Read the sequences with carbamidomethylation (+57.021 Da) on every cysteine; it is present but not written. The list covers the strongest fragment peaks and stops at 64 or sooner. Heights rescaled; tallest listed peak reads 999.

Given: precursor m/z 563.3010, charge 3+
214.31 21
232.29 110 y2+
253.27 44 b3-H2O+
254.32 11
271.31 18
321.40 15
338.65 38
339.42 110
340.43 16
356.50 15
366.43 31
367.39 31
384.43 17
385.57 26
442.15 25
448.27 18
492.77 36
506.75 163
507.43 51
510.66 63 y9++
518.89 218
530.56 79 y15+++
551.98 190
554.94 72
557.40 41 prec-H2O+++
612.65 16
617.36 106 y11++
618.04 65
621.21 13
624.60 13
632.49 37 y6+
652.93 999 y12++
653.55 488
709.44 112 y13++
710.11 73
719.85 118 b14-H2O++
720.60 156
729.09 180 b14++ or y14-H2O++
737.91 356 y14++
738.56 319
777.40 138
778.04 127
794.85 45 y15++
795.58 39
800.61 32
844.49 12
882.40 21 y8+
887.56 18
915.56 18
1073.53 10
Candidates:
1) VNGIADVHIHAITDGR | 99%
Modified residues: none
Chemical formula: C72H118N24O23
Precursor mass error: +0.6 ppm
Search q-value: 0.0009
Measured neutral mass: 1686.881 Da
Order taken from the database: D6-V7, I9-H10, A11-D14, G15-R16

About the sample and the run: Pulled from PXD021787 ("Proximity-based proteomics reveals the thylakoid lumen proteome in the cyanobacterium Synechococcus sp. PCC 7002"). Species listed for the study: Synechococcus sp. and Picosynechococcus sp. PCC 7002. Conditions of this sample: strain: PCC 7002; material: cells; medium: A+ medium, 37 °C, continuous light; treatment: biotin-phenol 2.5 mM 30 min then H2O2 10 mM 1 min (APEX2 labelling); extract: streptavidin enrichment of biotinylated proteins, on-bead trypsin digest. The digestion used trypsin. Instrument: Q Exactive HF-X. Fragment masses are of low resolution, good to about 0.5 m/z.